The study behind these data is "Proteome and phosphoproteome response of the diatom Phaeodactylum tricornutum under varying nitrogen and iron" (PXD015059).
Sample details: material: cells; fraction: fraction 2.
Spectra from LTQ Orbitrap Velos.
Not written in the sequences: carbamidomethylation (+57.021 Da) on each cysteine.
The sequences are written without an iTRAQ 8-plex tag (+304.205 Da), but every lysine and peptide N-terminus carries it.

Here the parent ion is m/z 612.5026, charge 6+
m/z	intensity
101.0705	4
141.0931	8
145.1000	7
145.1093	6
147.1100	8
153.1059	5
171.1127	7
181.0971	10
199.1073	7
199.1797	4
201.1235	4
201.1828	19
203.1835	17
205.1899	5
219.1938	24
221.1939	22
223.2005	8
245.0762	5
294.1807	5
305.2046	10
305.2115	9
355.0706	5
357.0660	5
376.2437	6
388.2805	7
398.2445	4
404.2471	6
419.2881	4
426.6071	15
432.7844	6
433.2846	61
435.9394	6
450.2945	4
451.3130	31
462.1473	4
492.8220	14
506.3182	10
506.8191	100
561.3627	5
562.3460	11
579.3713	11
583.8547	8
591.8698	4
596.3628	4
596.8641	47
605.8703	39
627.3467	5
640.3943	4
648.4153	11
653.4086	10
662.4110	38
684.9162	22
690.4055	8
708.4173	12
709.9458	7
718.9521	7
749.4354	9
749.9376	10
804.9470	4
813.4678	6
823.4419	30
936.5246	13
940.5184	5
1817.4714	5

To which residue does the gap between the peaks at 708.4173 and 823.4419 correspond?
The spacing comes out at 115.0246. That corresponds to aspartate (D), residue mass 115.0269.

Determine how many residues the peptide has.
It contains 22 residues.

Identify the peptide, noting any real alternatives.
#1 AGKFPTLLSGSDDM(+15.99)QEKIDEQK, probability 99%

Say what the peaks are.
immonium Q (101.07), internal PT-CO (171.11), internal PT-H2O (181.10), internal PT (199.11), internal LS (201.12), internal DE (245.08), intact tag (305.21), b1+ (376.24), y1+ (451.31), b4++ (506.82), y2-H2O+ (561.36), y2-NH3+ (562.35), y2+ (579.37), b6-H2O++ (596.86), b6++ (605.87), b7-H2O++ (653.41), b7++ (662.41), y6++ (684.92), y3-H2O+ (690.41), y3+ (708.42), b8-H2O++ (709.95), b8++ (718.95), y7++ (749.44), y7++ isotope (749.94), y8-NH3++ (804.95), y8++ (813.47), y4+ (823.44), y5+ (936.52), b13-H2O++ (940.52)

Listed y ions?
y1, y2, y3, y4, y5, y6, y7 and y8.

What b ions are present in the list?
b1, b4, b6, b7 and b8.

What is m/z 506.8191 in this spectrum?
m/z: 506.8191 | Ion: b4++ | Description: the first 4 residues (AGKF), charge 2+